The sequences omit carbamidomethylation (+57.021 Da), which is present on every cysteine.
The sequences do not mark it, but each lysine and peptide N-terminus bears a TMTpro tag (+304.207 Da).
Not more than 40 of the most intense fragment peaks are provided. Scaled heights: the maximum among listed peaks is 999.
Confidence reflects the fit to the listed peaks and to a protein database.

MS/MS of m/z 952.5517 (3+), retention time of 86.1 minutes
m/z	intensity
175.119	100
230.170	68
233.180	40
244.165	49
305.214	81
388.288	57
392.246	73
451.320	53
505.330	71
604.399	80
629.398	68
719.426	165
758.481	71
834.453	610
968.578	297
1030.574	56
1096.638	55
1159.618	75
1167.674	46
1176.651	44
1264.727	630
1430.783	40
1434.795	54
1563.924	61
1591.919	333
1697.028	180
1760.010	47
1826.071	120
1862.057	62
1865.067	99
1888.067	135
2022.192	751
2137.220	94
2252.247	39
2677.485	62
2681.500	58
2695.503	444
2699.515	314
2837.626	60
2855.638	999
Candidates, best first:
- SLVDDPVEKPAQPIEVLLER: 0.99
Mods: only the fixed ones | Elemental formula: C116[13C]14H217N27[15N]4O39 | Monoisotopic mass: 2854.6301 Da | Intensity explained: 77% | Cleavages seen: 13 of 19 | Source protein: Vinexin (Sorbs3, A6HTJ5) | Location: 315-334 | Neutral mass: 2854.633 Da | Order taken from the database: P6-V7, P13-E15, V16-E19
Annotated peaks:
175.119	100	y1
230.170	68	?
233.180	40	?
244.165	49	?
305.214	81	cleaved tag
388.288	57	?
392.246	73	b1
451.320	53	?
505.330	71	b2
604.399	80	b3
629.398	68	y5
719.426	165	b4
758.481	71	?
834.453	610	b5
968.578	297	y8
1030.574	56	b7
1096.638	55	y9
1159.618	75	b8
1167.674	46	y10
1176.651	44	?
1264.727	630	y11
1430.783	40	?
1434.795	54	?
1563.924	61	a9
1591.919	333	b9
1697.028	180	y12
1760.010	47	b11
1826.071	120	y13
1862.057	62	?
1865.067	99	?
1888.067	135	b12
2022.192	751	y15
2137.220	94	y16
2252.247	39	y17
2677.485	62	?
2681.500	58	?
2695.503	444	?
2699.515	314	?
2837.626	60	?
2855.638	999	precursor

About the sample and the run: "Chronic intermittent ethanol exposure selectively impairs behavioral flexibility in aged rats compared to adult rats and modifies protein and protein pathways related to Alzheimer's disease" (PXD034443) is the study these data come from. Biological source: Rattus norvegicus. Sample details: material: hippocampus; time: aged (70 weeks old at start); tmt mix: ethanol gavage and water gavage rats; fraction: 22. Enzymatic digestion was performed using trypsin. Acquisition instrument: Q Exactive HF.